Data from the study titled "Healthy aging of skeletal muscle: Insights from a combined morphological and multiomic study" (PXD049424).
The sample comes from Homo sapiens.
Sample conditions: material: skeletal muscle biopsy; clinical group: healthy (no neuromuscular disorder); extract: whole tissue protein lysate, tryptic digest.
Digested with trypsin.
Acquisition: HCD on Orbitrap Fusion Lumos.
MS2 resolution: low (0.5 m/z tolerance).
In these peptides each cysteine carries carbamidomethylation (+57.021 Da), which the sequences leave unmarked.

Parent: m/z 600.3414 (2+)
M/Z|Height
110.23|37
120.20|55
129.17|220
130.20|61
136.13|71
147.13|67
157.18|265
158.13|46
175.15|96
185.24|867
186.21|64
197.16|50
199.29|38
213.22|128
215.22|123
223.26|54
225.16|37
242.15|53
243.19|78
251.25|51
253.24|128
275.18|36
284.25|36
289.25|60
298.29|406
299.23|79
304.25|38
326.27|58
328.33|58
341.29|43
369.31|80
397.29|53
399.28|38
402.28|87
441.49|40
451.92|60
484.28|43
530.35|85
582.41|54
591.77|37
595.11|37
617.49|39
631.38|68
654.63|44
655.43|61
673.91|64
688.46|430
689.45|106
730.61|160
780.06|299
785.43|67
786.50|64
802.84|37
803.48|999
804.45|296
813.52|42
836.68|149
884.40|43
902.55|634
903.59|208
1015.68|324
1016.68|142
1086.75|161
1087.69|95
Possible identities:
#1 IALVDGTQINR (0.99)
Calculated monoisotopic mass: 1198.6670 Da; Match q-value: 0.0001; Neutral mass: 1198.668 Da
Matched peaks: y7+ at 803.48 | b2+ at 185.24 | y8+ at 902.55 | y6+ at 688.46 | b3+ at 298.29 | y9+ at 1015.68 | y7+ iso1 at 804.45 | a2+ or y1-H2O+ at 157.18 | y8+ iso1 at 903.59 | y10+ at 1086.75 | y9+ iso1 at 1016.68 | y6+ iso1 at 689.45 | y1+ at 175.15 | y10+ iso1 at 1087.69 | y3+ at 402.28 | y4+ at 530.35 | a4+ at 369.31 | y5+ at 631.38 | y7-H2O+ at 785.43 | y2+ at 289.25 | y8++ at 451.92 | b4+ at 397.29